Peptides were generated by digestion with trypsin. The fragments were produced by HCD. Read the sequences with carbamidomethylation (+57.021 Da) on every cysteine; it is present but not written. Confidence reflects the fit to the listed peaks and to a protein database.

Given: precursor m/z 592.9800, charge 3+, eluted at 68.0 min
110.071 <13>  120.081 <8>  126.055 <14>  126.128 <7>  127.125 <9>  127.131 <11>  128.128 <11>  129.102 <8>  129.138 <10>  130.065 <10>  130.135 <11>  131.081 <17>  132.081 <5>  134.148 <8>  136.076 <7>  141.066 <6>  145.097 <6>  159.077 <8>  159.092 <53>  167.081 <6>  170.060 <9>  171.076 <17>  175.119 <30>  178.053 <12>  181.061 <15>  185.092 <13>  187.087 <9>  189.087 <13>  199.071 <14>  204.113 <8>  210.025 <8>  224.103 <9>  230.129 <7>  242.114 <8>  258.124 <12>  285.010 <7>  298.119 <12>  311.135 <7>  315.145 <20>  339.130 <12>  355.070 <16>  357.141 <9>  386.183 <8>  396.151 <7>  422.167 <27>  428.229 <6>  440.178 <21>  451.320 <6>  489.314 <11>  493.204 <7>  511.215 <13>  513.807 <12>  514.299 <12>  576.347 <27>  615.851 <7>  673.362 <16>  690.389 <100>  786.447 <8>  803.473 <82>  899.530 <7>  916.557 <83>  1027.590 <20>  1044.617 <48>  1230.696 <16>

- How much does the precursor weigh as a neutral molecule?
  Applying (m/z − 1.00728) × 3 yields 1775.918 Da.

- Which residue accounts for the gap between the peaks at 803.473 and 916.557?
  The separation is 113.084, consistent with leucine or isoleucine (L/I) at residue mass 113.084.

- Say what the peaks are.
  175.119 y1 +R, 489.314 y4 +SVK, 576.347 y5 +S, 690.389 y6 +N, 803.473 y7 +I, 916.557 y8 +L, 1044.617 y9 +Q, 1230.696 y10 +W, 615.851 y10++, 673.362 y6-NH3, 786.447 y7-NH3, 899.530 y8-NH3, 1027.590 y9-NH3, 513.807 y9-H2O++, 514.299 y9-NH3++, 199.071 b2-H2O, 357.141 b4-H2O, 189.087 a2, 131.081 int GT-CO, 141.066 int GT-H2O, 159.077 int GT, 230.129 int AW-CO, 258.124 int AW, 315.145 int WQ, 386.183 int AWQ, 428.229 int WQL, 159.092 imm(W)

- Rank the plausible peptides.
  - ESGTTAWQLINSSVKR: 99%

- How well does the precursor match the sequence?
  From the calculated m/z, 592.9795, an error of +0.9 ppm follows.

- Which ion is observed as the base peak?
  You are looking at y6 at m/z 690.389, which corresponds to the last 6 residues (NSSVKR), charge 1+.

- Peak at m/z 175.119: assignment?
  m/z 175.119 is identified as y1, representing the last residue (R), charge 1+.